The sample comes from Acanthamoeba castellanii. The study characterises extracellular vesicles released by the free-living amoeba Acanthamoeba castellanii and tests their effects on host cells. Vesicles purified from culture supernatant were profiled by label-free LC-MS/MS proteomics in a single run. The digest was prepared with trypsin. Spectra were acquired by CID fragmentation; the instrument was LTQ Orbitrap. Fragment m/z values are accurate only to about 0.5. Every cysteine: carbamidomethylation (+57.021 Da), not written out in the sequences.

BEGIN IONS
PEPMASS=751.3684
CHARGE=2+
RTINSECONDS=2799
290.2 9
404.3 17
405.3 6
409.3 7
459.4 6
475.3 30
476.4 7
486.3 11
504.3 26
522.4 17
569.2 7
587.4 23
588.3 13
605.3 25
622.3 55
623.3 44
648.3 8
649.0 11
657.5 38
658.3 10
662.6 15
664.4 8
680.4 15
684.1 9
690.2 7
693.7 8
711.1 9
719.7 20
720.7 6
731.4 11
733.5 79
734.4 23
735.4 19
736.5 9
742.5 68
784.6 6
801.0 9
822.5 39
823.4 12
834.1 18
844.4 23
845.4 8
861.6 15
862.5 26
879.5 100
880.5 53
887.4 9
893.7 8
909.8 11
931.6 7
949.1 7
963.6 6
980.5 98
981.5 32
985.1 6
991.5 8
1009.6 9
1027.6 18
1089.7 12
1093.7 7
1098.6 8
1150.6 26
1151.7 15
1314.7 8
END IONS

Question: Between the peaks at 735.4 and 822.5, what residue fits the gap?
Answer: For a gap of 87.1, the match is serine (S), with residue mass 87.0.

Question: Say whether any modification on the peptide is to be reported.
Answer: No modification to report.

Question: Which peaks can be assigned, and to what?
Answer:
| m/z | ion |
|---|---|
| 290.2 | y2 |
| 404.3 | y3 |
| 405.3 | y3 13C |
| 409.3 | b4 |
| 475.3 | y4 |
| 476.4 | y4 13C |
| 504.3 | b5-H2O |
| 522.4 | b5 |
| 605.3 | y5-NH3 or b6-H2O |
| 622.3 | y5 |
| 657.5 | y12 2+ |
| 680.4 | b7 |
| 735.4 | y6 |
| 736.5 | y6 13C |
| 742.5 | parent-H2O 2+ |
| 822.5 | y7 |
| 823.4 | y7 13C |
| 862.5 | b9-H2O or y8-NH3 |
| 879.5 | y8 |
| 963.6 | y9-NH3 |
| 980.5 | y9 |
| 981.5 | y9 13C |
| 1009.6 | b10-H2O |
| 1027.6 | b10 |
| 1093.7 | y10 |
| 1098.6 | b11 |
| 1150.6 | y11 |
| 1151.7 | y11 13C |

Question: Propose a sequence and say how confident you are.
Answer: {"STYGLTGSIFANDR": "99%"}